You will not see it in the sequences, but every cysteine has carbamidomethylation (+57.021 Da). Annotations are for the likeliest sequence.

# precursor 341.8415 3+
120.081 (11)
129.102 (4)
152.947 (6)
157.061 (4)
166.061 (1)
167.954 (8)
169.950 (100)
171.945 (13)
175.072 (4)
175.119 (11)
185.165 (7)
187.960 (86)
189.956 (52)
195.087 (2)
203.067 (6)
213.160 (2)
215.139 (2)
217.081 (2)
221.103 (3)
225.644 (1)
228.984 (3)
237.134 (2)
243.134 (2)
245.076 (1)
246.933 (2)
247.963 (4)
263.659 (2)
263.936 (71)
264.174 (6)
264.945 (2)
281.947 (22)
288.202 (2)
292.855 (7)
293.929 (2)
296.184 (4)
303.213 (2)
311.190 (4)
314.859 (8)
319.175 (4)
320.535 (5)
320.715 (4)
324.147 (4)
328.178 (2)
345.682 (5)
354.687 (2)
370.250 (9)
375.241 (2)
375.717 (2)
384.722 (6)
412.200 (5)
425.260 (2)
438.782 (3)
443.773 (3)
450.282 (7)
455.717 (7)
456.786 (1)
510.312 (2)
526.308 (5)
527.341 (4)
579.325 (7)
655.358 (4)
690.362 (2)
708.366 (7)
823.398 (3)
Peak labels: 120.08 -> imm(F), 175.12 -> y1, 225.64 -> y3++, 303.21 -> y2, 345.68 -> y5-H2O++, 354.69 -> y5++, 412.20 -> y6++, 450.28 -> y3, 579.33 -> y4, 690.36 -> y5-H2O, 708.37 -> y5, 823.40 -> y6
Rank 1: SLDEEFKR
Estimated confidence: 0.90
Modified residues: none; Chemical formula: C44H70N12O16; Calculated mass: 1022.5033 Da; Precursor error: -0.6 ppm; Observed mass: 1022.503 Da

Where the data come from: The sample: organism: Metallosphaera javensis; material: whole cells; treatment: none (host monoculture). The digestion used trypsin. Peptides were fragmented with HCD and the spectra were recorded on Orbitrap Exploris 480.